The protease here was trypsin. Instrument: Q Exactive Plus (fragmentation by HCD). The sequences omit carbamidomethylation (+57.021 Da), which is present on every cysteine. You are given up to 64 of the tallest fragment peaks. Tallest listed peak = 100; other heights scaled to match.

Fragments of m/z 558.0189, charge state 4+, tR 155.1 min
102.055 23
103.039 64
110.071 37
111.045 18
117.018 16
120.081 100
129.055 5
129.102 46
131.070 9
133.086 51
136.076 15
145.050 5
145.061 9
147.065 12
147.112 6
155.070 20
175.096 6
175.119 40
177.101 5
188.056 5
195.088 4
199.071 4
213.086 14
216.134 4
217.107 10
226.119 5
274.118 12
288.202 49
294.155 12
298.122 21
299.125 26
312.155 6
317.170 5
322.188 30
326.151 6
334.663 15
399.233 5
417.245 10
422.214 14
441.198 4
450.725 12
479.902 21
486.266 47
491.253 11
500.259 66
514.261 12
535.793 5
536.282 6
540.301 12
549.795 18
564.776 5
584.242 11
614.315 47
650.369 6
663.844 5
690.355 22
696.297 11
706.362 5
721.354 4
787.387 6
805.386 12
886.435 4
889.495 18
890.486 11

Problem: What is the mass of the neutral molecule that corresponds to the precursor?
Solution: 2228.046 Da [(m/z − 1.00728) × 4].

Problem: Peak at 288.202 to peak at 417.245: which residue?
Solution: Gap of 129.043 observed, consistent with residue mass 129.043 for glutamate (E).

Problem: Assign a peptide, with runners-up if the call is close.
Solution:
* VGHSIRHPDVEVDGFS(ph)ELR | 99%

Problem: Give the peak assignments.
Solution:
imm E 102.055
imm H 110.071
imm F 120.081
a2 129.102
y1 175.119
GH internal 195.088
PD internal 213.086
y2 288.202
b3 294.155
PDV internal 312.155
y5-H3PO4^2 317.170
y3-H2O 399.233
y3 417.245
PDVE internal 441.198
y4-H3PO4 486.266
b9-H2O^2 491.253
b9^2 500.259
b10^2 549.795
y4 584.242
b11^2 614.315
b6 650.369
b12^2 663.844
y6-H3PO4 690.355
b13^2 721.354
y7-H3PO4 805.386

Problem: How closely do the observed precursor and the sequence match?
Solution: The calculated m/z is 558.0167, so the error is +4.0 ppm.

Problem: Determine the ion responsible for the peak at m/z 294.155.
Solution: m/z 294.155, ion b3, the first 3 residues (VGH), charge 1+.

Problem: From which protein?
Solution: Poly [ADP-ribose] polymerase 1 (PARP1, P09874), residues 60 to 78.